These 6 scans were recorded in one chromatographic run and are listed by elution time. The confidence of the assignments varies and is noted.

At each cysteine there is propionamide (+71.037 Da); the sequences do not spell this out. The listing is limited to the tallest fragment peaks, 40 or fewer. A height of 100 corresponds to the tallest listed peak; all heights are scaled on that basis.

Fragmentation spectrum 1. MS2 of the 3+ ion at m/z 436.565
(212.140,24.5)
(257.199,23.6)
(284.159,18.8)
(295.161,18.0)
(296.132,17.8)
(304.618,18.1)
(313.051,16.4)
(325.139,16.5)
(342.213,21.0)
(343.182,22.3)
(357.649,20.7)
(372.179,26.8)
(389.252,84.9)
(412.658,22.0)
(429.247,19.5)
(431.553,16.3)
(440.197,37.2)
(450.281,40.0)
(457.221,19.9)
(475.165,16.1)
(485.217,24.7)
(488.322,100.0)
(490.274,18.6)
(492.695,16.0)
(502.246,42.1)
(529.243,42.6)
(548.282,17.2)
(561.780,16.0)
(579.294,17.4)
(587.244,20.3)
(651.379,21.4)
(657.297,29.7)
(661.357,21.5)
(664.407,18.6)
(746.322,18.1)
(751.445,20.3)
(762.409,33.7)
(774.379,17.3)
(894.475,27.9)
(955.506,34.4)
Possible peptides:
  T[Dehydrated]SLMNQYVNKK: 0.45
  TS[Dehydrated]LMNQYVNKK: 0.35
  anything else: 0.20
Organism: Homo sapiens
Observed mass: 1306.673 Da
Annotated peaks (first sequence): b3 = 284.159; internal-VNK = 342.213; y3 = 389.252; y4 = 488.322; b5 = 529.243; y5 = 651.379; b6 = 657.297; y6-NH3 = 762.409

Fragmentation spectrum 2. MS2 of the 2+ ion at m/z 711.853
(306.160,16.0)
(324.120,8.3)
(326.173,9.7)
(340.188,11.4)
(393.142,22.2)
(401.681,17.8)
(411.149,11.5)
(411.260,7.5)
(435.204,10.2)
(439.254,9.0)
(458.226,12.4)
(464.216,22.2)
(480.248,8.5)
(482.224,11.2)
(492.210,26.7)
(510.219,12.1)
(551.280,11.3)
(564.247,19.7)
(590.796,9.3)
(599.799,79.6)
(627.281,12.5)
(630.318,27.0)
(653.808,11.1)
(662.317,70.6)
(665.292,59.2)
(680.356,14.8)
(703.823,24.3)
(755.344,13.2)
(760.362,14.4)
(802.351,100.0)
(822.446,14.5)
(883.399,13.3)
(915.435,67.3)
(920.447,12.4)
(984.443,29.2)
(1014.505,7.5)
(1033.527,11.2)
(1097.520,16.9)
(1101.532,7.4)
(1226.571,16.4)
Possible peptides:
  VPELTQQM[Oxidation]FDAK: 0.99
Observed mass: 1421.691 Da
Annotated peaks: b3 = 326.173; internal-PEL = 340.188; a4 = 411.260; b4 = 439.254; y4 = 480.248; y5 = 627.281; y11-CH4SO++ = 630.318; y11-NH3++ = 653.808; y11++ = 662.317; y6 = 755.344; y7 = 883.399; y8-CH4SO = 920.447; y8 = 984.443; y9-CH4SO = 1033.527; y9 = 1097.520; y10 = 1226.571

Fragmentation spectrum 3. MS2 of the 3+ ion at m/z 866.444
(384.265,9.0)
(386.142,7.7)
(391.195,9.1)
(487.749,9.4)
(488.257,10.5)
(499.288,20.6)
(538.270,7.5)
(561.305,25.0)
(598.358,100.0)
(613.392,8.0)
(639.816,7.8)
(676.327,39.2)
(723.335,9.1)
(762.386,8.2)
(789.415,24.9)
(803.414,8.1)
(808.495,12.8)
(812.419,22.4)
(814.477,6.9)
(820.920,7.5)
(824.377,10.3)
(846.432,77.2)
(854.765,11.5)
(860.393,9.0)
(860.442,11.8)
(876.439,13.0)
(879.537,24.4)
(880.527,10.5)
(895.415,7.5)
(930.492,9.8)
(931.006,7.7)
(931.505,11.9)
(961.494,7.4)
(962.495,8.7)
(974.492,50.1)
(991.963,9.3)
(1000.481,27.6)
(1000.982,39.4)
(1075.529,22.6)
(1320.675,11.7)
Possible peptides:
  VDKGVVPLAGT[Dehydrated]DGETTTQGLDGLSER: 0.35
  VDKGVVPLAGTD[Dehydrated]GETTTQGLDGLSER: 0.20
  VDKGVVPLAGTDGE[Dehydrated]TTTQGLDGLSER: 0.15
  VDKGVVPLAGTDGET[Dehydrated]TTQGLDGLSER: 0.05
  anything else: 0.25
Observed mass: 2596.310 Da
Annotated peaks (first sequence): y3 = 391.195; y9++ = 487.749; b5 = 499.288; y10++ = 538.270; y5 = 561.305; b6 = 598.358; y6 = 676.327; y7 = 789.415; b17-H2O++ = 803.414; b8 = 808.495; b17++ = 812.419; y8 = 846.432; parent-H2O+++ = 860.442; b18++ = 876.439; b9 = 879.537; y18++ = 895.415; b20++ = 961.494; y9 = 974.492; y20-NH3++ = 991.963; y20++ = 1000.481; y20++ isotope = 1000.982; y10 = 1075.529; b14 = 1320.675

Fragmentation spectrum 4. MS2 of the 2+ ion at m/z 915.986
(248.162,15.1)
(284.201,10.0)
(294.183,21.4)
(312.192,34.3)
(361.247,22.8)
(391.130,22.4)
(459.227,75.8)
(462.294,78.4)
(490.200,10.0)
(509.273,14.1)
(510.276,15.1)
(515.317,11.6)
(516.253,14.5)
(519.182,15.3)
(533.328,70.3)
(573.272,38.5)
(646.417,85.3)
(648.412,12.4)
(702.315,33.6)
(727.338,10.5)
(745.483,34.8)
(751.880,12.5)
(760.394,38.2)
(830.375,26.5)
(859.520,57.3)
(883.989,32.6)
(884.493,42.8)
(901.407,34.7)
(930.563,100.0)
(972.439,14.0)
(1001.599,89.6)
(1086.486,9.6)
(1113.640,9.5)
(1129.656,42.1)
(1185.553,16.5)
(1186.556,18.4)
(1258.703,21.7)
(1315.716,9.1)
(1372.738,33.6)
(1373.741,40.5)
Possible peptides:
  [Formyl]-ISVMGGEQAANVLATITK: 0.80
  IS[Formyl]VMGGEQAANVLATITK: 0.05
  anything else: 0.15
Organism: Homo sapiens
Observed mass: 1829.957 Da
Annotated peaks (first sequence): y2 = 248.162; y3 = 361.247; b4 = 459.227; y4 = 462.294; y5-H2O = 515.317; b5 = 516.253; y5 = 533.328; b6 = 573.272; y6 = 646.417; b7 = 702.315; y7 = 745.483; b8 = 830.375; y8 = 859.520; b9 = 901.407; y9 = 930.563; b10 = 972.439; y10 = 1001.599; b11 = 1086.486; y11 = 1129.656; b12 = 1185.553; b12 isotope = 1186.556; y12 = 1258.703; y13 = 1315.716; y14 = 1372.738; y14 isotope = 1373.741

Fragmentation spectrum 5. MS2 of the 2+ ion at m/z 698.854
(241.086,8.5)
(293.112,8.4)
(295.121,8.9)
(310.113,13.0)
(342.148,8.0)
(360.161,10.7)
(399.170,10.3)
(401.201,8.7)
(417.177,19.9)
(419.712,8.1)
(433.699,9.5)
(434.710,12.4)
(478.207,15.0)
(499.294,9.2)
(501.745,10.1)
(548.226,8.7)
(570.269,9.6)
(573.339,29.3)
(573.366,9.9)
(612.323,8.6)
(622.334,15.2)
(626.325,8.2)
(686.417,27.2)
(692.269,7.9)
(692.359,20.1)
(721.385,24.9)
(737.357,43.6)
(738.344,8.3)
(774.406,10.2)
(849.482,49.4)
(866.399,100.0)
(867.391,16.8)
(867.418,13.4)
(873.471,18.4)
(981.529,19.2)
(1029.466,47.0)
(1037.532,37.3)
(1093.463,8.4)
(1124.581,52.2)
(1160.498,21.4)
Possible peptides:
  [Formyl]-MISGMYLGEIVR: 0.40
  anything else: 0.60
Observed mass: 1395.693 Da
Annotated peaks: b3-H2O = 342.148; b3 = 360.161; b4-H2O = 399.170; b4 = 417.177; y4-NH3 = 499.294; b5 = 548.226; y5 = 573.339; y6 = 686.417; y7 = 849.482; y9 = 1037.532; y10 = 1124.581

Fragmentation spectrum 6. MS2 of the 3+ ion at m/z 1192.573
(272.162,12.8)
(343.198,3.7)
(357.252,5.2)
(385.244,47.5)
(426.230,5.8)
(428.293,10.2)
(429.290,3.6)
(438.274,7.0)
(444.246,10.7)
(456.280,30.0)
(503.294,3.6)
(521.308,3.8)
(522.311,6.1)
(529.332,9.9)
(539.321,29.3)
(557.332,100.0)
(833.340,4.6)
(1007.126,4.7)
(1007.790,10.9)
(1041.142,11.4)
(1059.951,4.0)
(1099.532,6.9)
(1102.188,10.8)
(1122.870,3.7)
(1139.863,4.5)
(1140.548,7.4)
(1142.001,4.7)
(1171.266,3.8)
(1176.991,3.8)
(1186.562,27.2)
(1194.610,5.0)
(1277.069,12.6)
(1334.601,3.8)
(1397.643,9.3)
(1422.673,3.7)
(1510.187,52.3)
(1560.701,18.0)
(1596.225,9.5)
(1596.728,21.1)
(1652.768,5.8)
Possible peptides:
  SAIIATPEQLQAAYEDGFHQCDAGWLADQTVR: 0.60
  anything else: 0.40
Observed mass: 3574.697 Da
Annotated peaks: b3 = 272.162; a4 = 357.252; b4 = 385.244; b5-H2O = 438.274; b5 = 456.280; y4 = 503.294; a6 = 529.332; b6-H2O = 539.321; b6 = 557.332; y29+++ = 1102.188; parent-H2O+++ = 1186.562; y26++ = 1510.187; y27++ = 1560.701; y28++ = 1596.225; y28++ isotope = 1596.728; y29++ = 1652.768

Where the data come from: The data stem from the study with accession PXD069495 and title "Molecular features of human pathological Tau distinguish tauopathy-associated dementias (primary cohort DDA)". The sample was obtained from Homo sapiens. Sample details: material: cerebral cortex; clinical group: Alzheimer disease; extract: sarkosyl-insoluble fraction. Peptides were generated by digestion with trypsin. What were the spectra measured on? timsTOF Pro.